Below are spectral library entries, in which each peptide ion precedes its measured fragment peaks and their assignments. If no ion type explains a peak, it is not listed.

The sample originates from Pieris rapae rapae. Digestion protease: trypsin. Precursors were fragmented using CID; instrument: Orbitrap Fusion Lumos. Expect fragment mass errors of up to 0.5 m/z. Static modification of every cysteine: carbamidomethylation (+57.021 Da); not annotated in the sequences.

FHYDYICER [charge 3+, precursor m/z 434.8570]
232.58:11 (y3 2+)
289.13:13 (y4 2+)
304.09:7 (y2)
363.57:4 (b5 2+)
420.24:88 (b6 2+)
464.11:100 (y3)
465.08:20 (y3 isotope)
500.19:7 (b7 2+)
577.17:5 (y4)
726.17:31 (b5)
727.18:15 (b5 isotope)
839.42:5 (b6)
How sure: highly likely, 95%

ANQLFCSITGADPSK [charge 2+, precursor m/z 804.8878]
331.12:35 (y3)
446.13:37 (y4)
574.15:50 (y6)
675.23:100 (y7)
676.05:49 (y7 isotope)
769.50:39 (y14 2+)
793.24:43 (a7)
1035.43:54 (y10)
1182.44:48 (y11)
1278.43:32 (b12)
How sure: almost certain, 99%

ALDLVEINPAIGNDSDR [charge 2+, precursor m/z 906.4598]
641.26:25 (b6)
663.12:100 (y6)
664.08:15 (y6 isotope)
754.36:35 (b7)
776.33:23 (y7)
868.28:40 (b8)
869.26:16 (b8 isotope)
944.33:77 (y9)
945.32:34 (y9 isotope)
1058.40:76 (y10)
1059.32:33 (y10 isotope)
1149.46:45 (b11)
1150.47:18 (b11 isotope)
1171.62:21 (y11)
1300.52:29 (y12)
How sure: almost certain, 99%

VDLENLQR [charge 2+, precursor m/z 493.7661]
215.07:19 (b2)
303.15:24 (y2)
386.85:46 (y6 2+)
416.11:15 (y3)
444.16:15 (y7 2+)
457.22:30 (b4)
484.38:100 (precursor-H2O 2+)
530.23:31 (y4)
531.24:12 (y4 isotope)
553.30:11 (b5-H2O)
659.26:23 (y5)
667.34:19 (b6-NH3)
684.25:12 (b6)
772.30:43 (y6)
773.26:22 (y6 isotope)
887.41:13 (y7)
How sure: almost certain, 99%